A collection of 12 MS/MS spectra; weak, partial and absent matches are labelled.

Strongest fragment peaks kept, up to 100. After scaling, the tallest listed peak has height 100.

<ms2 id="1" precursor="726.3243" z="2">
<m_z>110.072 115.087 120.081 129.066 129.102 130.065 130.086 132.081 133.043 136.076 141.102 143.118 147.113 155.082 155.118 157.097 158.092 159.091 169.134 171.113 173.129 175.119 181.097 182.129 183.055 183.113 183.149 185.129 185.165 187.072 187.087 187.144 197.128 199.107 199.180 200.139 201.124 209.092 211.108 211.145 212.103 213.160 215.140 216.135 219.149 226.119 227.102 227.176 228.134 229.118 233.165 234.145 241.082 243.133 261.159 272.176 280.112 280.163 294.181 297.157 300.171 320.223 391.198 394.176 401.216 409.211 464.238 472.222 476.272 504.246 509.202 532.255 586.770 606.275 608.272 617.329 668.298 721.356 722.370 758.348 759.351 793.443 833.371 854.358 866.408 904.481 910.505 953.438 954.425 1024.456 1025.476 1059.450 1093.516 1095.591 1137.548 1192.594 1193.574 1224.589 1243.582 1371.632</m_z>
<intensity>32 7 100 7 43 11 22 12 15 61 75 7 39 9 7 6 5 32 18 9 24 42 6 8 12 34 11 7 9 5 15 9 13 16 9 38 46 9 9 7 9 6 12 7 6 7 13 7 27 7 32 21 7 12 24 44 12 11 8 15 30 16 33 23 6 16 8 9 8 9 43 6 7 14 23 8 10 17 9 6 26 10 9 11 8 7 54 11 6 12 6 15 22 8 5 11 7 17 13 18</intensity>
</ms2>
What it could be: no reliable match

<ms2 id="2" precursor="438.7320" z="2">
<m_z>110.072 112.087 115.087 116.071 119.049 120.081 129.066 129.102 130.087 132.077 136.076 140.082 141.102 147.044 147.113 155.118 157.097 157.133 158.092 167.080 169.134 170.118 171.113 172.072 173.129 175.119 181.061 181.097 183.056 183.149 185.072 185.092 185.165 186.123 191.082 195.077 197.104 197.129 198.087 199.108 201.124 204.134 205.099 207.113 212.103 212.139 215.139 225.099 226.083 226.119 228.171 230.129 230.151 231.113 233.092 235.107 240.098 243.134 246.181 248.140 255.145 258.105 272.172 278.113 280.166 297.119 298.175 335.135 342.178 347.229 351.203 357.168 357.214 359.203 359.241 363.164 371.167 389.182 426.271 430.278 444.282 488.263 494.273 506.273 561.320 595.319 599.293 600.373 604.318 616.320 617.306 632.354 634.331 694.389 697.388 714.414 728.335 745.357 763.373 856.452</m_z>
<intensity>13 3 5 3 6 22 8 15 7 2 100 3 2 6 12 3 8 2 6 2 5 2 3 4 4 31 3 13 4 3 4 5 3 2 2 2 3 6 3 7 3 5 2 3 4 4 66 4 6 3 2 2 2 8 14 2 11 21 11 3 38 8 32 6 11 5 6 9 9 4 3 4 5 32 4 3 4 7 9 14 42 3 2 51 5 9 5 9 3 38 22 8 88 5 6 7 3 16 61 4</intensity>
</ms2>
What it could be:
1. IEQFSPR [0.98]
Matched peaks: Imm-R-17 at 112.087 | Imm-F at 120.081 | SP-28 internal at 157.097 | y1-17 at 158.092 | SP-18 internal at 167.080 | y1 at 175.119 | SP internal at 185.092 | FS-28 internal at 207.113 | a2 at 215.139 | FS internal at 235.107 | b2 at 243.134 | y2-17 at 255.145 | y2 at 272.172 | y3-17 at 342.178 | y3 at 359.203 | QFS internal at 363.164 | y4-18 at 488.263 | y4 at 506.273 | y5-18 at 616.320 | y5-17 at 617.306 | y5 at 634.331 | y6-18 at 745.357 | y6 at 763.373

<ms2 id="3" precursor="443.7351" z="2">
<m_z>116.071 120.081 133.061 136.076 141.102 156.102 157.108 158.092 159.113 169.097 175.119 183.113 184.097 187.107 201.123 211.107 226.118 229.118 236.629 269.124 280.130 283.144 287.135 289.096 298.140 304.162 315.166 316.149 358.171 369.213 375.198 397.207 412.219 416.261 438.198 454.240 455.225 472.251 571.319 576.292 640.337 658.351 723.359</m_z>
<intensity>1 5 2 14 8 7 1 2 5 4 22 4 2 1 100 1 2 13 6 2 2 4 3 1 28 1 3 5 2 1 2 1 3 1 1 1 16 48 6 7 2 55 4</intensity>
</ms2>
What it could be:
1. DISVPAER [0.98]
Matched peaks: PA-28 internal at 141.102 | y1-18 at 157.108 | y1-17 at 158.092 | SV-28 internal at 159.113 | PA internal at 169.097 | y1 at 175.119 | SV internal at 187.107 | a2 at 201.123 | b2-18 at 211.107 | b2 at 229.118 | y4^2 at 236.629 | y2-17 at 287.135 | b3-18 at 298.140 | y2 at 304.162 | b3 at 316.149 | y3-17 at 358.171 | y3 at 375.198 | b4-18 at 397.207 | y4-18 at 454.240 | y4-17 at 455.225 | y4 at 472.251 | y5 at 571.319 | y6-18 at 640.337 | y6 at 658.351

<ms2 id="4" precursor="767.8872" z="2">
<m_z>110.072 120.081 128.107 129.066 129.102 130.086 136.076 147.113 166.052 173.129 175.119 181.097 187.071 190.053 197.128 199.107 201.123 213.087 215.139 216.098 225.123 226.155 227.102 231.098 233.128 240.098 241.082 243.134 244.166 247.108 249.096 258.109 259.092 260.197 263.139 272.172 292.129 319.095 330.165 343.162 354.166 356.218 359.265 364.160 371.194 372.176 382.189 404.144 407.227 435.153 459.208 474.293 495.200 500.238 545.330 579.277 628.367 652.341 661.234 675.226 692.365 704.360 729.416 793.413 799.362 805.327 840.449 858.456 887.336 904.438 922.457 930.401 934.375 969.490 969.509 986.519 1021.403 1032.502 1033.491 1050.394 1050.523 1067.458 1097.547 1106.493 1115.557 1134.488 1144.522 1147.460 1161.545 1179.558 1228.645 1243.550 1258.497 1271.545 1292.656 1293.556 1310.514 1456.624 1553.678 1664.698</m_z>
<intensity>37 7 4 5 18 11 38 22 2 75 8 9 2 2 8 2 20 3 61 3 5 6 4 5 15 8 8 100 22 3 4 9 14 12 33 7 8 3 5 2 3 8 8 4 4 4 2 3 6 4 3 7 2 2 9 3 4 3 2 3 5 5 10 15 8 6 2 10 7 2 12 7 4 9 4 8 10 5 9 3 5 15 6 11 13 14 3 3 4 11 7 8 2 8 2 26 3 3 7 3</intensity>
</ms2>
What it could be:
1. LEIEQETM(+15.99)ADVLK [0.99]
Matched peaks: y1-18 at 129.102 | y1-17 at 130.086 | y1 at 147.113 | a2 at 215.139 | b2-18 at 225.123 | b2 at 243.134 | y2 at 260.197 | EIE-18 internal at 354.166 | b3 at 356.218 | y3 at 359.265 | IEQ internal at 371.194 | EIE internal at 372.176 | TM(+15.99)AD internal at 435.153 | y4 at 474.293 | EIEQ internal at 500.238 | y5 at 545.330 | y6-64 at 628.367 | y6 at 692.365 | y7-64 at 729.416 | y7 at 793.413 | y8-64 at 858.456 | y8-18 at 904.438 | y8 at 922.457 | y9-64 at 986.519 | y9-18 at 1032.502 | y9-17 at 1033.491 | y9 at 1050.523 | y10-64 at 1115.557 | y10-18 at 1161.545 | y10 at 1179.558 | y11-64 at 1228.645

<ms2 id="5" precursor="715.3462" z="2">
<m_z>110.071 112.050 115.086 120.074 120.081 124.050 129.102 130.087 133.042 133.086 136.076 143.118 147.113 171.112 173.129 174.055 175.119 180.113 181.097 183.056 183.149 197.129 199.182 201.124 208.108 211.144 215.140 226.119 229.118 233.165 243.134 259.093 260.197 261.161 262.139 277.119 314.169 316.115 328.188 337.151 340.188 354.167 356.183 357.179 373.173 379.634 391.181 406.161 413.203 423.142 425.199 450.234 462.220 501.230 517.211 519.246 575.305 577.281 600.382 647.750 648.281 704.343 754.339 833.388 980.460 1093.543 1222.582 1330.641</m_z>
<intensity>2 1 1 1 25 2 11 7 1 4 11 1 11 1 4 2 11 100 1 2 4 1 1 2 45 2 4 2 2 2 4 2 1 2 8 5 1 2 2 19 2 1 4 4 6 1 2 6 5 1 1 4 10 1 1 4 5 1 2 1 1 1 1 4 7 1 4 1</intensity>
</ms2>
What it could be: unassigned

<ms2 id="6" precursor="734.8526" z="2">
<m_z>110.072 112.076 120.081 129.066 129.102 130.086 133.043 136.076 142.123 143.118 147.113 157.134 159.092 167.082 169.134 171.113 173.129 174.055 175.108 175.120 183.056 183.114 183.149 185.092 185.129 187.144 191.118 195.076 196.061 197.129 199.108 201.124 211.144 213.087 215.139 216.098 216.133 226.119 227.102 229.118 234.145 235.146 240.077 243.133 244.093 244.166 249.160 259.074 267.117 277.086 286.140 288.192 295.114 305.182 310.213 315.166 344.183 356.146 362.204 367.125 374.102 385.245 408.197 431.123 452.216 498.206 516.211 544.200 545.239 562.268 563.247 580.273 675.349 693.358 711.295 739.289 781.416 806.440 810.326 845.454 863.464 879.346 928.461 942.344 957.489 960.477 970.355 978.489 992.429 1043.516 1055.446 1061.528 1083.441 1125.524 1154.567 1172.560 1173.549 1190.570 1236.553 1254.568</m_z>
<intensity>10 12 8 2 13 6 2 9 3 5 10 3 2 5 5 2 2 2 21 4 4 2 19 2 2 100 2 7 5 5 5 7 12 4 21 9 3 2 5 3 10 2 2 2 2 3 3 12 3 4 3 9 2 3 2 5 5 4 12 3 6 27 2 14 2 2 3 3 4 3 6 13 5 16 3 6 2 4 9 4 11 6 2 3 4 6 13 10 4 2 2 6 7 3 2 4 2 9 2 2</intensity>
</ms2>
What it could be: no reliable match

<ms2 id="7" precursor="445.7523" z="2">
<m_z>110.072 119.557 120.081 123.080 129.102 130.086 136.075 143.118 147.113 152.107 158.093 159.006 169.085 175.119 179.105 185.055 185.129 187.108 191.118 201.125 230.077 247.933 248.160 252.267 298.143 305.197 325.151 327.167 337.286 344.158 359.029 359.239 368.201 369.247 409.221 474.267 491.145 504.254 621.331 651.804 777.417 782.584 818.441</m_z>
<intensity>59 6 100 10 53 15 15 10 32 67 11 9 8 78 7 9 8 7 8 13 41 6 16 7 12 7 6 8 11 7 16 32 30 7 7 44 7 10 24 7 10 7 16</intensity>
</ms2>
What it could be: no peptide assigned

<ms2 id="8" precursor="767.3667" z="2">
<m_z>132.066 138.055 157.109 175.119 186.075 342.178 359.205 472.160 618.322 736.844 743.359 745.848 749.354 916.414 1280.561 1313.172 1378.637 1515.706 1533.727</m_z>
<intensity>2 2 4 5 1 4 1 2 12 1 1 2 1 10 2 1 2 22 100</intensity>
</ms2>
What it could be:
1. RPSSQASSDASTPSR [0.90]
Matched peaks: y1-18 at 157.109 | y1 at 175.119 | y3-17 at 342.178 | y3 at 359.205 | y6 at 618.322 | b9 at 916.414 | precursor at 1533.727

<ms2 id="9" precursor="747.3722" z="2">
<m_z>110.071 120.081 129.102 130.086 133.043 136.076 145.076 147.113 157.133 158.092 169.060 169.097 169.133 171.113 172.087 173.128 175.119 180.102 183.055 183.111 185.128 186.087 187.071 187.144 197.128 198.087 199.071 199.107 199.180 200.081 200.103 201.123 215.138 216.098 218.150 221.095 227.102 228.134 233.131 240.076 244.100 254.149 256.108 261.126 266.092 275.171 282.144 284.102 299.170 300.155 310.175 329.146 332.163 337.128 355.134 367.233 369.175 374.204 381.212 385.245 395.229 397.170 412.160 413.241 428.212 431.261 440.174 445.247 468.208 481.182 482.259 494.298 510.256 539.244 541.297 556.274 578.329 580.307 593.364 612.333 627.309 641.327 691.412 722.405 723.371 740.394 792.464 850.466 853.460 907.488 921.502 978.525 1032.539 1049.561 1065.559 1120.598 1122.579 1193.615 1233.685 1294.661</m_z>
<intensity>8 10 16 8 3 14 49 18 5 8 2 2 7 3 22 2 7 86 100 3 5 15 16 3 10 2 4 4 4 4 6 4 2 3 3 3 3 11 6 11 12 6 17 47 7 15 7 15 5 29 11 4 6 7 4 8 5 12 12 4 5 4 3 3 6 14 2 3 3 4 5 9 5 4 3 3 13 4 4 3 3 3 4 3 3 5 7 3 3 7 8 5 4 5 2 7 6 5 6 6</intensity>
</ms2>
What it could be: no reliable match

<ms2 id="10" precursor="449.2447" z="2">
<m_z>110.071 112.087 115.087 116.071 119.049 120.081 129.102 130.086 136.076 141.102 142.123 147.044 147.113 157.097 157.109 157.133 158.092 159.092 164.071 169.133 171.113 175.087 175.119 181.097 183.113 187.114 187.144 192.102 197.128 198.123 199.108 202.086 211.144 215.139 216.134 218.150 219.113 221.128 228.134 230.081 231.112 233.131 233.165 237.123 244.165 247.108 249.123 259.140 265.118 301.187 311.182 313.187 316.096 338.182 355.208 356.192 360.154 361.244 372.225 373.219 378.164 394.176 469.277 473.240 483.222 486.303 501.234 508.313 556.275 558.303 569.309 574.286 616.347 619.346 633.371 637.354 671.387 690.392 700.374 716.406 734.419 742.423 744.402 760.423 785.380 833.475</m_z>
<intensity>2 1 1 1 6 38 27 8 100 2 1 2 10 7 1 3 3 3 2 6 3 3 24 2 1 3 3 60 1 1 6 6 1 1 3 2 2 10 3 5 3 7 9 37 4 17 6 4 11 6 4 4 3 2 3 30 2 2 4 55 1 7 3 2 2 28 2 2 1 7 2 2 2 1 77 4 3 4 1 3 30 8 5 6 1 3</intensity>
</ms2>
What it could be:
1. YTFLPTR [0.95]
Matched peaks: Imm-R-17 at 112.087 | Imm-F at 120.081 | Imm-Y at 136.076 | y1-18 at 157.109 | y1-17 at 158.092 | PT-28 internal at 171.113 | y1 at 175.119 | PT-18 internal at 181.097 | PT internal at 199.108 | LP internal at 211.144 | TF-28 internal at 221.128 | TF-18 internal at 231.112 | a2 at 237.123 | b2-18 at 247.108 | TF internal at 249.123 | y2-17 at 259.140 | b2 at 265.118 | y3-18 at 355.208 | y3-17 at 356.192 | y3 at 373.219 | b3-18 at 394.176 | y4-17 at 469.277 | y4 at 486.303 | y5-17 at 616.347 | y5 at 633.371 | y6-18 at 716.406 | y6 at 734.419

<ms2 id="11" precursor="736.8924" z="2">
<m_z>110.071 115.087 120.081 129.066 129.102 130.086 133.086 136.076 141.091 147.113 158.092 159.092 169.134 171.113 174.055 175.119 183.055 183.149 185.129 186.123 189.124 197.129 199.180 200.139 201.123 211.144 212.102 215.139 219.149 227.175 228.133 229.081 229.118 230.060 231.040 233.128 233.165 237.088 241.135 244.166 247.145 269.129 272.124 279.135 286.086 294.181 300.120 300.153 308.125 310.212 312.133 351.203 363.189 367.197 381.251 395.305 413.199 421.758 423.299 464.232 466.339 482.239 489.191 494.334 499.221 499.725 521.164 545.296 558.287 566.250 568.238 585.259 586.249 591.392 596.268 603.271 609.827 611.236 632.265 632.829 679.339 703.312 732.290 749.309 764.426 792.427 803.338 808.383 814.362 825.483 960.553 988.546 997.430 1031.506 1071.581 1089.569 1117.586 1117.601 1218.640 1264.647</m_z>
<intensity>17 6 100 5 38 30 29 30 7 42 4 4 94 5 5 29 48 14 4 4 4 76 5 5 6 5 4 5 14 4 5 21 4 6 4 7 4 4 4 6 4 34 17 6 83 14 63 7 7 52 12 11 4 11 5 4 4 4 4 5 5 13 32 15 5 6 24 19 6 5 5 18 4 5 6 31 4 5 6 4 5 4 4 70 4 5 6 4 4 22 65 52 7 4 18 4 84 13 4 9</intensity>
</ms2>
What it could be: none found

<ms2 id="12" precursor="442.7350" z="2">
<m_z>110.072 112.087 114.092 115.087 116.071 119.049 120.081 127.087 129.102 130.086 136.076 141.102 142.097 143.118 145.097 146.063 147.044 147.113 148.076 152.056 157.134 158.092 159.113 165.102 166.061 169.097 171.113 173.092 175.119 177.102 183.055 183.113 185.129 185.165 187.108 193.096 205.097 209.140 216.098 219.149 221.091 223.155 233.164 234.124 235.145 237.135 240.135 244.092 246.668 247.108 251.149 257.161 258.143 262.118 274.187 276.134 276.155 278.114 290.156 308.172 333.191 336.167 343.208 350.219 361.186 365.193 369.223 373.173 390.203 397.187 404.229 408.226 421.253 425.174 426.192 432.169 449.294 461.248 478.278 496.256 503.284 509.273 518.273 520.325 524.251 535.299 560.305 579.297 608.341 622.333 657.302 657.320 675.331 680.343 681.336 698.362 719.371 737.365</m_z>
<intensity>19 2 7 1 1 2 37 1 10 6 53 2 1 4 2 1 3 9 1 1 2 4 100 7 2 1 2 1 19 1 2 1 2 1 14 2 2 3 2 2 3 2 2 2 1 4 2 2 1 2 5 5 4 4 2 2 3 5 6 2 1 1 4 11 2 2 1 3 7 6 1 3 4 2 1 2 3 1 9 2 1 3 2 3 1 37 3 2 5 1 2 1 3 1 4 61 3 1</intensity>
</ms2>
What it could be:
1. SVYGGFVR [0.95]
Matched peaks: Imm-R-17 at 112.087 | Imm-F at 120.081 | Imm-Y at 136.076 | y1-17 at 158.092 | a2 at 159.113 | b2-18 at 169.097 | y1 at 175.119 | GF-28 internal at 177.102 | b2 at 187.108 | YG-28 internal at 193.096 | GF internal at 205.097 | YG internal at 221.091 | y2-17 at 257.161 | GGF internal at 262.118 | y2 at 274.187 | YGG internal at 278.114 | GGFV internal at 361.186 | y3-17 at 404.229 | y3 at 421.253 | y4-17 at 461.248 | y4 at 478.278 | y5-17 at 518.273 | y5 at 535.299 | y6-17 at 681.336 | y6 at 698.362

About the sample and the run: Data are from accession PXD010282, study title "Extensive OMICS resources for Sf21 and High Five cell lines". The study's record names Spodoptera frugiperda and Trichoplusia ni. Protein cleavage by trypsin. Fragment m/z values are singly charged equivalents where a charge could be assigned, and as recorded otherwise.